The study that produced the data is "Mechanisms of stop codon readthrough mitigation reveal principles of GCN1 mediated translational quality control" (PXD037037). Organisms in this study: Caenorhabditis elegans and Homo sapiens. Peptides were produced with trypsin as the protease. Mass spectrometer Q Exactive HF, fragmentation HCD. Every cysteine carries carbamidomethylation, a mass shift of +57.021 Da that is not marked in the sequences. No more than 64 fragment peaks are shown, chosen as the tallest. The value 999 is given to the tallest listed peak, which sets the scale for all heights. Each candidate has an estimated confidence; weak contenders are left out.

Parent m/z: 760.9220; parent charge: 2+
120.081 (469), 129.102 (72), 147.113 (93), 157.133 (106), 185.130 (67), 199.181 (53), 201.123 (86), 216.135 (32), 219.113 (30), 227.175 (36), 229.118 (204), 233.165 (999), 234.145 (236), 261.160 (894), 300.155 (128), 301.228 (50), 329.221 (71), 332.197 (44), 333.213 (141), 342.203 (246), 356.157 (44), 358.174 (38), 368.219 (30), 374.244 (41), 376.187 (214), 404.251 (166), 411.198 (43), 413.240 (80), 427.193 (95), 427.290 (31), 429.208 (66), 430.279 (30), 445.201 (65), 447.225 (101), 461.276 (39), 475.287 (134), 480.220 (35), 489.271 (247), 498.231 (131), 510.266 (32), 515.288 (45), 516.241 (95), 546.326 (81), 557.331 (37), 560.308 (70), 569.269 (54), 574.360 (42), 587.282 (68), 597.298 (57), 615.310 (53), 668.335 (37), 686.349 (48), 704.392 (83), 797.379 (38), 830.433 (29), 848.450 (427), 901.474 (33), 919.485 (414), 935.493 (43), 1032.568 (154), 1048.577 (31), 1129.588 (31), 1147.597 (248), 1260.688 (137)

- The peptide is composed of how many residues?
  16 amino acid residues.

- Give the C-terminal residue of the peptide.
  K (lysine).

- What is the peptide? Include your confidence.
  FLIDLASGGTAAAVSK, confident

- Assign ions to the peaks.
    233.165 a2
  261.160 b2
  120.081 imm F
  848.450 y10
  919.485 y11
  1147.597 y13
  489.271 b4
  342.203 internal LID
  234.145 y2
  229.118 internal ID
  404.251 y4
  1032.568 y12
  333.213 y3
  1260.688 y14
  475.287 y5
  300.155 internal DLA
  157.133 internal LA-28
  147.113 y1
  201.123 internal ID-28
  704.392 y8
  546.326 y6
  413.240 internal IDLA
  129.102 y1-18
  185.130 internal LA
  199.181 internal LI-28
  374.244 b3
  461.276 a4
  227.175 internal LI
  901.474 y11-18
  216.135 y2-18
  1129.588 y13-18
  830.433 y10-18

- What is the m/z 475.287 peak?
  Ion y5 is the peak at m/z 475.287: the last 5 residues (AAVSK), charge 1+.

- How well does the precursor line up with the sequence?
  The expected m/z is 760.9196, making the error +3.2 ppm.

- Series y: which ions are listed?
  y1, y2, y3, y4, y5, y6, y8, y10, y11, y12, y13 and y14.